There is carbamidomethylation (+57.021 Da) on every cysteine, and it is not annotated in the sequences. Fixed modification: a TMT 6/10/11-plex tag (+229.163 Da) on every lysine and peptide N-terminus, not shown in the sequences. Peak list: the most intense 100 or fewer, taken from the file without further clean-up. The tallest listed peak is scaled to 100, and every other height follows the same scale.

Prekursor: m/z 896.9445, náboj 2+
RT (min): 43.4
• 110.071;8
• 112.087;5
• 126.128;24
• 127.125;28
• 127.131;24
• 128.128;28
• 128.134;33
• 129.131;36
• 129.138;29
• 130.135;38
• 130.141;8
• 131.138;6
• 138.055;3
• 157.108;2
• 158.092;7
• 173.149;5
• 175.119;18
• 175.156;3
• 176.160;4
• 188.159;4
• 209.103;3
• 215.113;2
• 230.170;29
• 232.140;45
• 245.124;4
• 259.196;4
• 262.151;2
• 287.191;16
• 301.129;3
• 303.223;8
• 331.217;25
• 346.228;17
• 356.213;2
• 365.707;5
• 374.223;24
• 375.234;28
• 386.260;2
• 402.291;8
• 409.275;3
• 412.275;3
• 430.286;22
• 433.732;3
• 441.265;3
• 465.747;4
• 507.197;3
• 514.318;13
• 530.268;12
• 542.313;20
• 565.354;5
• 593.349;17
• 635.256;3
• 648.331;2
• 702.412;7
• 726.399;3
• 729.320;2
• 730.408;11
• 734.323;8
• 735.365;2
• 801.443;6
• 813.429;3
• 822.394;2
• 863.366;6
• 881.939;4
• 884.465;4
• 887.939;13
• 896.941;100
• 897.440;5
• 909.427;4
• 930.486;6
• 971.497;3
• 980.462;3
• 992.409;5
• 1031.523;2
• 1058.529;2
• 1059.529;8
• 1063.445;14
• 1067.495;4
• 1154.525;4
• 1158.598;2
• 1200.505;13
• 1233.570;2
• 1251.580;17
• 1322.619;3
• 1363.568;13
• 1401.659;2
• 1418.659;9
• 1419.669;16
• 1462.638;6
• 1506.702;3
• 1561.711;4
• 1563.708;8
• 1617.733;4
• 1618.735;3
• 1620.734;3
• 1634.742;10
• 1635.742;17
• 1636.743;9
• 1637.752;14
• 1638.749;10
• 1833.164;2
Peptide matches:
#1 GSPAPSSASSSASDLSR (0.99)
PTMs: only the fixed ones | Elemental formula: C69[13C]4H122N21[15N]O30 | Matched intensity: 62% | From protein: COP9 signalosome complex subunit 1 (Gps1, G3UXW9) | Location: 3-19 | Organism: Mus musculus
Assigned peaks: y1 at 175.119; y2 at 262.151; y3 at 375.234; y6 at 648.331; y7 at 735.365; y8 at 822.394; y9 at 909.427; y10 at 980.462; y11 at 1067.495; y12 at 1154.525; y13 at 1251.580; y14 at 1322.619; y15 at 1419.669; y16 at 1506.702; b1 at 287.191; b2 at 374.223; b4 at 542.313; b6 at 726.399; b7 at 813.429; b8 at 884.465; b9 at 971.497; b10 at 1058.529; b14 at 1418.659; y1-H2O at 157.108; y1-NH3 at 158.092; y2-NH3 at 245.124; y13-H2O at 1233.570; y15-H2O at 1401.659; b2-H2O at 356.213; a1 at 259.196; a2 at 346.228; a4 at 514.318; parent-H2O(2+) at 887.939; parent(2+) at 896.941; R-NH3 immonium at 112.087; whole tag at 230.170; reporter at 126.128; reporter at 127.125; reporter at 127.131; reporter at 128.128; reporter at 128.134; reporter at 129.131; reporter at 129.138; reporter at 130.135; reporter at 130.141; reporter at 131.138; parent(2+) 13C at 897.440
Likely interfering peptide: TVYHAEEVQCDGR, charge 2, m/z 896.93; its peaks: y2 at 232.140; b2 at 430.286; y4 at 507.197; b3 at 593.349; y5 at 635.256; b4 at 730.408; y6 at 734.323; b5 at 801.443; y7 at 863.366; b6 at 930.486; y8 at 992.409; b7 at 1059.529; y9 at 1063.445; b8 at 1158.598; y10 at 1200.505; y11 at 1363.568; y12 at 1462.638; b11 at 1561.711; b12 at 1618.735

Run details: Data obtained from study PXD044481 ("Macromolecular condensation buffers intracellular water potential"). The analysed material came from Mus musculus. Conditions of this sample: material: primary lung fibroblasts; tmt channels: control, hypoosmotic, hyperosmotic, low temperature, high temperature (duplicates) mixed in one run. Proteins were digested with trypsin. Spectra from Q Exactive, fragmentation method HCD.